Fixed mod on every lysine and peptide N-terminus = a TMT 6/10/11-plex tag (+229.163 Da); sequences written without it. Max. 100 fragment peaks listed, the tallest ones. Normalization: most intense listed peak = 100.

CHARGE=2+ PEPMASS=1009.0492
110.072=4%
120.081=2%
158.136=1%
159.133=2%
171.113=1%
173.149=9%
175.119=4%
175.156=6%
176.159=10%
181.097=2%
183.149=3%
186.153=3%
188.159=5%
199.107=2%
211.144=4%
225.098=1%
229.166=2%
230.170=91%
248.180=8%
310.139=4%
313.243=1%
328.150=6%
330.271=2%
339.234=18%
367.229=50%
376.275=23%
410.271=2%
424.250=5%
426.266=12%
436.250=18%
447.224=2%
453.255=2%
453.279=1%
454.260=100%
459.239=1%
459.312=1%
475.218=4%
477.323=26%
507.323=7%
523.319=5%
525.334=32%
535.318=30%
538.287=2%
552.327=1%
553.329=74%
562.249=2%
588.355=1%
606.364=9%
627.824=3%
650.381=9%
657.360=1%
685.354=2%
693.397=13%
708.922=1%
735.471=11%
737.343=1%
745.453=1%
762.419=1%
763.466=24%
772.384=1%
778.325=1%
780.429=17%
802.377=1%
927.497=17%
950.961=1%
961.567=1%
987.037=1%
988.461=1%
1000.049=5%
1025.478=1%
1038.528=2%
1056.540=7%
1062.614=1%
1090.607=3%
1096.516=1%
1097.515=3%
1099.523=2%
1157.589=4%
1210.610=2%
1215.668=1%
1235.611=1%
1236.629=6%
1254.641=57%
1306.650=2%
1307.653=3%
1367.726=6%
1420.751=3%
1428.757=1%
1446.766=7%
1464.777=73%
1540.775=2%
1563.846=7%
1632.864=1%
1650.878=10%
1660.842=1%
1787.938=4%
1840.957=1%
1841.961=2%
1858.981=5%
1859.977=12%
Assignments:
- y1, 376.28
- y2, 477.32
- y3, 606.36
- y4, 693.40
- y5, 780.43
- y6, 927.50
- y7, 1056.54
- y8, 1157.59
- y9, 1254.64
- y9^2, 627.82
- y10, 1367.73
- y11, 1464.78
- y12, 1563.85
- y13, 1650.88
- b1, 367.23
- b2, 454.26
- b3, 553.33
- b4, 650.38
- b5, 763.47
- b7, 961.57
- b8, 1090.61
- b12, 1540.78
- y2-H2O, 459.31
- y3-H2O, 588.36
- y5-H2O, 762.42
- y7-H2O, 1038.53
- y9-H2O, 1236.63
- y11-H2O, 1446.77
- y13-H2O, 1632.86
- b2-H2O, 436.25
- b3-H2O, 535.32
- b5-H2O, 745.45
- a1, 339.23
- a2, 426.27
- a3, 525.33
- a5, 735.47
- a8, 1062.61
- precursor-H2O^2, 1000.05
- PT-CO internal, 171.11
- PT-H2O internal, 181.10
- PL-CO internal, 183.15
- PT internal, 199.11
- PL internal, 211.14
- PTE-H2O internal, 310.14
- PTE internal, 328.15
- PTEF internal, 475.22
- PLPTE internal, 538.29
- PTEFS internal, 562.25
- PLPTEF internal, 685.35
- Imm-H, 110.07
- Imm-F, 120.08
- tag ion, 230.17
Candidate peptides:
#1 HSVPLPTEFSSETK (prob. 0.99)
Elemental formula: C85[13C]8H147N19[15N]2O28 | Calculated mass: 2016.0934 Da | Bond coverage: 13 of 13 | Measured neutral mass: 2016.084 Da

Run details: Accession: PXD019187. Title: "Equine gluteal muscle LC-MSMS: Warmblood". The sample was sourced from Equus caballus. Recorded for this sample: strain: Warmblood; material: gluteus medius muscle; mixed groups: myofibrillar myopathy and control horses in one TMT10 set; extract: RIPA buffer protein extract, tryptic peptides. The peptides come from proteins digested with trypsin. Recorded on Q Exactive HF.